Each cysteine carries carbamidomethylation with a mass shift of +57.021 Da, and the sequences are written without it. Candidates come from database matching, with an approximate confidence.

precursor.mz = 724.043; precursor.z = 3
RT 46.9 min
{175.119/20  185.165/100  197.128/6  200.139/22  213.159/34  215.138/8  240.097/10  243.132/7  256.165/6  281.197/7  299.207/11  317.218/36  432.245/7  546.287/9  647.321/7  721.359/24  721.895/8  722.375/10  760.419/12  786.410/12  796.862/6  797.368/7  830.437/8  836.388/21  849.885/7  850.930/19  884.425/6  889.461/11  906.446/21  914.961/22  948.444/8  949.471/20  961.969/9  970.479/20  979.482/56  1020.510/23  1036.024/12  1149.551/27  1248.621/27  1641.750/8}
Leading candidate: VIEQEEIRFHETLNDGLK
Posterior probability: 0.99
Modifications: none
Formula: C95H152N26O32
Share of listed intensity explained: 59%
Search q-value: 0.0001
Neutral mass: 2169.107 Da
Residues whose order the peaks leave open: I7-H10, T12-L13, G16-K18
Peak labels: a2 185.165 | internal-TL-H2O 197.128 | b2 213.159 | internal-TL 215.138 | internal-IE 243.132 | y3-H2O 299.207 | y3 317.218 | y4 432.245 | y5 546.287 | y12++ 721.895 | y7 760.419 | y13++ 786.410 | y14++ 850.930 | y8 889.461 | y15-NH3++ 906.446 | y15++ 914.961 | y16-H2O++ 970.479 | y16++ 979.482 | y17++ 1036.024

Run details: The biological material was derived from Moorella thermoacetica ATCC 39073. The sample: strain: ATCC 39073; material: spores; treatment: sporulation at 55 °C; medium: meat liver agar; extract: total spore protein extract. Proteolysis: trypsin. MS/MS on Exactive Plus, fragmentation by HCD.